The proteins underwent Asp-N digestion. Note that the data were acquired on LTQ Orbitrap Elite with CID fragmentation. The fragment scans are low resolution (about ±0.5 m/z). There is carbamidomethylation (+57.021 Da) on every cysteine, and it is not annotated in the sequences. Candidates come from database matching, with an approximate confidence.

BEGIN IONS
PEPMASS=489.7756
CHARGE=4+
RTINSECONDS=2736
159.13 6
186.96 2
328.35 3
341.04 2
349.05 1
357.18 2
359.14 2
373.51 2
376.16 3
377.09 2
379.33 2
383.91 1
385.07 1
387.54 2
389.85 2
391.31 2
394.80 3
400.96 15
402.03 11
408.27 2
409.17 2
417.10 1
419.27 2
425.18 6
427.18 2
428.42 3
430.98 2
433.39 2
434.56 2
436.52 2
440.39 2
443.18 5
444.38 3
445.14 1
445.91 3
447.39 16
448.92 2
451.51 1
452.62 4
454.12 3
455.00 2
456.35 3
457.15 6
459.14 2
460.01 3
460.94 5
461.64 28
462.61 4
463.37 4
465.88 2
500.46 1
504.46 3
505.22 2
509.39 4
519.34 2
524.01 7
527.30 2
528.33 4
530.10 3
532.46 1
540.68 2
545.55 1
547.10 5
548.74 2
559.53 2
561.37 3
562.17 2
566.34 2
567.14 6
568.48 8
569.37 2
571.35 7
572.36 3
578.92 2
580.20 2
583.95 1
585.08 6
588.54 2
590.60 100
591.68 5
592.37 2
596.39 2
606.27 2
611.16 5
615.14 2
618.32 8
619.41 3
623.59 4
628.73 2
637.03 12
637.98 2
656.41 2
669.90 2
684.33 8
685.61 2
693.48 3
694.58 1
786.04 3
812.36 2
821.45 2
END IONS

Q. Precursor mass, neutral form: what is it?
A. Neutral mass = 4 × (m/z − 1.00728) = 1955.073 Da.

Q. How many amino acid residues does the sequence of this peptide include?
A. It has 16 residues.

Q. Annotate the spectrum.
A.
- 447.39: y7(2+)
- 637.03: y10(2+)
- 618.32: y5
- 568.48: y9(2+)
- 684.33: b6
- 571.35: b5
- 572.36: b5 iso1
- 619.41: y5 iso1
- 693.48: y11(2+)
- 359.14: b3

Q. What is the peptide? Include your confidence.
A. {"DRSIVIHKNFKESNRL": "firm"}

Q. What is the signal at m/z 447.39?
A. m/z 447.39 is due to y7(2+), that is, the last 7 residues (FKESNRL), charge 2+.

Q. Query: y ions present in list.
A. y5, y7, y9, y10 and y11.

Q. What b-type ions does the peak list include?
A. b3, b5 and b6.